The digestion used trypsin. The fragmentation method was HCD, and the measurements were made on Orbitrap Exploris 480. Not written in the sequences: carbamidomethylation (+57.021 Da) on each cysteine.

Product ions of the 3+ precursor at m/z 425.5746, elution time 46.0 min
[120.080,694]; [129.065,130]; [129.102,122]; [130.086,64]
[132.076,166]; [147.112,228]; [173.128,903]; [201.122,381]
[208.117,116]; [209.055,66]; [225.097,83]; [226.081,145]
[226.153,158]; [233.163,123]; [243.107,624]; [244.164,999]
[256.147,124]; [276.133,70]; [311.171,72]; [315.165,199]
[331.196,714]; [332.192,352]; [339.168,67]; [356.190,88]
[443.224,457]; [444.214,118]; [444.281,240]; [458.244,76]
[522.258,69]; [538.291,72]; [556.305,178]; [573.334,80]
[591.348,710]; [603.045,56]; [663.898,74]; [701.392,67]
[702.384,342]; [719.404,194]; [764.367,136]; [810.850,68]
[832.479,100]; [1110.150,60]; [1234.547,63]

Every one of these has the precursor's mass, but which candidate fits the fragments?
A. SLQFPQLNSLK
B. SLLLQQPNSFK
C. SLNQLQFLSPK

C
Matching b and y ions: 2 for A, 2 for B and 11 for C.

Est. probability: 0.99
Fragment assignments: 244.164: y2+, 173.128: a2+, 331.196: y3+, 591.348: y5+, 120.080: imm F, 243.107: internal NQ, 443.224: b4+, 201.122: b2+, 702.384: y6-NH3+, 444.281: y4+, 147.112: y1+, 315.165: b3+, 719.404: y6+, 556.305: b5+, 226.153: y2-H2O+, 129.102: y1-H2O+, 832.479: y7+, 356.190: internal LNQ, 573.334: y5-H2O+, 538.291: b5-H2O+, 276.133: internal QF, 701.392: y6-H2O+, 130.086: y1-NH3+